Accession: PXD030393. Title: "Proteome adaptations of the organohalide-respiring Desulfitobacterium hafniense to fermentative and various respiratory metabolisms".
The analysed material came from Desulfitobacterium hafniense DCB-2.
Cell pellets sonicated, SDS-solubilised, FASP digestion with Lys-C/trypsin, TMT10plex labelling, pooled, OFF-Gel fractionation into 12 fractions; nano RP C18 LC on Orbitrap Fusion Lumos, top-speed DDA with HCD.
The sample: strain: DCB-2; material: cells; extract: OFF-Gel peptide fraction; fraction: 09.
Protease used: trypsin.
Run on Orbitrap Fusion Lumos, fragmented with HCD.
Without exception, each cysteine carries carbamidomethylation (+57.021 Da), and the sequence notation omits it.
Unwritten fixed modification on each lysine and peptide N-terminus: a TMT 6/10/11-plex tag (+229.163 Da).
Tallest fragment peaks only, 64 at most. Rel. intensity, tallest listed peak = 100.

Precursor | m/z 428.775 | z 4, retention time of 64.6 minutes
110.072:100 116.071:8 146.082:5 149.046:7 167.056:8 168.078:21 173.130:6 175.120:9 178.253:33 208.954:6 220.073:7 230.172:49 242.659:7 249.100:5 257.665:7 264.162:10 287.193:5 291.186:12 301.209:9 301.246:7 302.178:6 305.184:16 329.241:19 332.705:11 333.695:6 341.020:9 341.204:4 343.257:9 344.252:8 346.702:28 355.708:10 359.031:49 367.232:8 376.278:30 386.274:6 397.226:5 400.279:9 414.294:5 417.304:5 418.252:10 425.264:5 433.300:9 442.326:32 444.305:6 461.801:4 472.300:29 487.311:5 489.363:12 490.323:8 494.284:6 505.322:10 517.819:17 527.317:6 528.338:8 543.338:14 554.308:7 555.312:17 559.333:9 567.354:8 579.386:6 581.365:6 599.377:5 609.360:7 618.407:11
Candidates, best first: {"VIHVDEKGK": "99%"}
Modifications: only the fixed ones | Calculated mass: 1711.0601 Da | Matched intensity: 34% | Protein match: RNA binding S1 domain protein (Dhaf_0142, B8FZC7) | Protein's organism: Desulfitobacterium hafniense | Neutral mass: 1711.071 Da | Residues the ladder does not order: D5-K7
Annotation: 376.278 is y1+, 433.300 is y2+, 517.819 is y5++, 567.354 is y6++, 329.241 is b1+, 442.326 is b2+, 579.386 is b3+, 301.246 is a1+, 110.072 is H immonium, 230.172 is intact tag